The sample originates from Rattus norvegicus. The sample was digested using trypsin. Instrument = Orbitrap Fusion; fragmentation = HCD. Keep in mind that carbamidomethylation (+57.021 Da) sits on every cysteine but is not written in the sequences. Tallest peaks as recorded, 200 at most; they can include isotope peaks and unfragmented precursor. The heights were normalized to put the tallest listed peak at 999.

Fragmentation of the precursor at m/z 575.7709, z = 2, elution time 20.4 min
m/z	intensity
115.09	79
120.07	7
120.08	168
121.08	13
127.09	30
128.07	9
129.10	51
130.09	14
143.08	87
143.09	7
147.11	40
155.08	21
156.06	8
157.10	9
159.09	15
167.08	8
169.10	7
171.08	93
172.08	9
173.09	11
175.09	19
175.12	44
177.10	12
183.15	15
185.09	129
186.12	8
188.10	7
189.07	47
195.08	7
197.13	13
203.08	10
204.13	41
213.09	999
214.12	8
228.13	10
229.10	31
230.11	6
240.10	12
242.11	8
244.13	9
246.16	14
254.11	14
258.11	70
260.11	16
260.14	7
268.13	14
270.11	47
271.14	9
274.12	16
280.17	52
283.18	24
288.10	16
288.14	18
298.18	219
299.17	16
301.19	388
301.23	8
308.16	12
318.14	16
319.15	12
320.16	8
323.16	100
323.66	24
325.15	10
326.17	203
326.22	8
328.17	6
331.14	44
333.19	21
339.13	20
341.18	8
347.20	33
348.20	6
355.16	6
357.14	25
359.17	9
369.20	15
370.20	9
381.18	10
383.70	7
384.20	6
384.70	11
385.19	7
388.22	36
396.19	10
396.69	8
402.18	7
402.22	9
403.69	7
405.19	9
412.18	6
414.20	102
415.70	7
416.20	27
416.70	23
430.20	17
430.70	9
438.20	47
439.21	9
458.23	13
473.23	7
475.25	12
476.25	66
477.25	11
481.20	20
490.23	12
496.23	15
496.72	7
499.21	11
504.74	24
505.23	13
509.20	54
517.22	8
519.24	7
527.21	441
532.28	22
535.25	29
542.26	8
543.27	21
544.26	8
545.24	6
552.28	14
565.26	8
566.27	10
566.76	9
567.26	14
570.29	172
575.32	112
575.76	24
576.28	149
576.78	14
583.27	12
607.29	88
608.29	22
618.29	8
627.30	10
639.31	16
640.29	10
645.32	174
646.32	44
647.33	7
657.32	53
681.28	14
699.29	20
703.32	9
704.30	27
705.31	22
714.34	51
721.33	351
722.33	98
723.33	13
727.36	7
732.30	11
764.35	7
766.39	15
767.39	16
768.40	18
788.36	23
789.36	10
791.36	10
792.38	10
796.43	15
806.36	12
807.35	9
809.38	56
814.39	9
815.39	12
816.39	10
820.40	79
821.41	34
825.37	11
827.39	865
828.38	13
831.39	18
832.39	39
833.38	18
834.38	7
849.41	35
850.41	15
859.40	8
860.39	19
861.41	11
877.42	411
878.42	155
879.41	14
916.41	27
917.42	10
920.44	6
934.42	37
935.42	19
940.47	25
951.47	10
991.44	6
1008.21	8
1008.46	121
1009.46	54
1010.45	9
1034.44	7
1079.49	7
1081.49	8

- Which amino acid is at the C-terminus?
  Arginine (R)

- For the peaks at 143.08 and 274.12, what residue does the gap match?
  Observed 131.04, residue mass 131.04, matched to methionine (M).

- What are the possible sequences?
  AAMGVNMETAR
Estimated confidence: 0.99
Also possible: none in contention

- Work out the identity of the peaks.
  a2 (115.09), b2 (143.08), y1 (175.12), y2 (246.16), int AMG (260.11), int GVN (271.14), b3 (274.12), int MGV (288.14), y3 (347.20), y3 13C (348.20), int AMGV (359.17), y4-H2O (458.23), y4 (476.25), y4 13C (477.25), y9²⁺ (504.74), y5 (607.29), y5 13C (608.29), y6-H2O (703.32), y6-NH3 (704.30), y6 (721.33), y6 13C (722.33), y6 13C2 (723.33), y7 (820.40), y7 13C (821.41), y8-NH3 (860.39), y8 (877.42), y8 13C (878.42), y9-NH3 (991.44), y9 (1008.46), y9 13C (1009.46), y10 (1079.49)

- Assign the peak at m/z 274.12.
  Assignment for m/z 274.12: b3, i.e. the first 3 residues (AAM), charge 1+.

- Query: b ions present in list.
  b2 and b3.

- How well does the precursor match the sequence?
  The mass error is +0.2 ppm, as the calculated m/z is 575.7708.

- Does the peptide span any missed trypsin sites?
  None.